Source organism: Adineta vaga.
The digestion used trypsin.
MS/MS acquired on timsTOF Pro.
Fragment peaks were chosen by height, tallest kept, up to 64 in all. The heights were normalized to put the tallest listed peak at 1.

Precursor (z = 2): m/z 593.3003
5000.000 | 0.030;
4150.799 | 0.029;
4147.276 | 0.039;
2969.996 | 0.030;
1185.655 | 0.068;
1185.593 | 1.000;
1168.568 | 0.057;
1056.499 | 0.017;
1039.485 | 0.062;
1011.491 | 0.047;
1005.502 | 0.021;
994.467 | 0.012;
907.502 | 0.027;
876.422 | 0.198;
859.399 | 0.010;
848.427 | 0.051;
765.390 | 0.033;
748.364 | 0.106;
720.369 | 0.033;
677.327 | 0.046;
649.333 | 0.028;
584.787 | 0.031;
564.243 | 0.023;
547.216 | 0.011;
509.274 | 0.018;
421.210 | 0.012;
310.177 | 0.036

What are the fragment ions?
310.177 y2, 509.274 y4, 907.502 y7, 564.243 b4, 677.327 b5, 748.364 b6, 876.422 b7, 1039.485 b8, 421.210 y3-NH3, 1005.502 y8-NH3, 547.216 b4-NH3, 859.399 b7-NH3, 649.333 a5, 720.369 a6, 848.427 a7, 1011.491 a8, 584.787 parent-NH3 2+, 1185.593 parent

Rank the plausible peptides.
- YDREIAQYK [99%]

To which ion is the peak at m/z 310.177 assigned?
The peak at m/z 310.177 is the ion y2, which here means the last 2 residues (YK), charge 1+.

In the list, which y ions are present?
y2, y4 and y7.